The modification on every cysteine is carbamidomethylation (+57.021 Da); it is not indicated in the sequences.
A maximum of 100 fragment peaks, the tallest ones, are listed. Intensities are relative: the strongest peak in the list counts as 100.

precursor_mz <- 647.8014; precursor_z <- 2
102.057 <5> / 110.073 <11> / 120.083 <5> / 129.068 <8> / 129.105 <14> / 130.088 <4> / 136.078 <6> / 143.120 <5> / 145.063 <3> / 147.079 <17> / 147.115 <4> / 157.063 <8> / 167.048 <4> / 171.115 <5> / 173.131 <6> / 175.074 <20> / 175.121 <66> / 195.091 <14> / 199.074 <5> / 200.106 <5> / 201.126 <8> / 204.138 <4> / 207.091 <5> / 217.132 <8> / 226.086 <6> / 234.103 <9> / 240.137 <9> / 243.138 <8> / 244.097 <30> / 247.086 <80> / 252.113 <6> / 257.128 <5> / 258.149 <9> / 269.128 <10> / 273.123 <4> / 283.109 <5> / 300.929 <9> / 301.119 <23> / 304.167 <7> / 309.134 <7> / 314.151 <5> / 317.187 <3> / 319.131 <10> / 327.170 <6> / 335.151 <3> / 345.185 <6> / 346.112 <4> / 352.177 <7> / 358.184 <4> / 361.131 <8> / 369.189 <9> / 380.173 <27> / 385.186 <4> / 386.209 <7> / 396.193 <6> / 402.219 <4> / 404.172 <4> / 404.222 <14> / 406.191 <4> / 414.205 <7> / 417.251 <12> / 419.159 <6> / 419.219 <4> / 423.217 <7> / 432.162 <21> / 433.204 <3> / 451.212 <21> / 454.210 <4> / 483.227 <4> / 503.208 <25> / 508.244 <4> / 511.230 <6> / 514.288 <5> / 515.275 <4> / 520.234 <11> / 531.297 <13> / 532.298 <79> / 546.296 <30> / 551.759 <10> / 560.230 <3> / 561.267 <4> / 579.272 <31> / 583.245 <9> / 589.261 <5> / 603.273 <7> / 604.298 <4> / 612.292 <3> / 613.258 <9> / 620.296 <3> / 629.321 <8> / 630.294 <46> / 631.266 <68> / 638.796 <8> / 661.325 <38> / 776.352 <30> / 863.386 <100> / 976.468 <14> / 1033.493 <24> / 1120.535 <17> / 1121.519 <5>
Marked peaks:
y1 +R	175.121
y2 +E	304.167
y3 +I	417.251
y4 +E	546.296
y5 +D	661.325
y6 +D	776.352
y7 +S	863.386
y8 +L	976.468
y9 +G	1033.493
y10 +S	1120.535
b2 +SS	175.074
b4 +SG	319.131
y9-H2O++	508.244
y10-H2O++	551.759
b2-H2O	157.063
b3-H2O	244.097
b4-H2O	301.119
b5-H2O	414.205
a2	147.079
p-H2O++	638.796
int SGL-H2O	240.137
int SGL	258.149
int SSGL	345.185
immonium E	102.057
Proposed peptide: SSSGLSDDEIER
How sure: secure, 99%
Formula: C50H83N15O25 | Mass error: +15.3 ppm | Matched intensity: 38% | Protein match: Chaperone protein DnaK (dnaK, A0A7Z8G4H6) | Observed mass: 1293.588 Da | Residues whose order the peaks leave open: none

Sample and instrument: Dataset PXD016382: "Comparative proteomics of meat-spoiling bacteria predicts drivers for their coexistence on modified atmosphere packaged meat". Sample details: material: bacterial cells; medium: meat simulation medium; time: exponential growth phase. The peptides result from digestion with trypsin. Instrument: Q Exactive HF-X; fragmentation: HCD.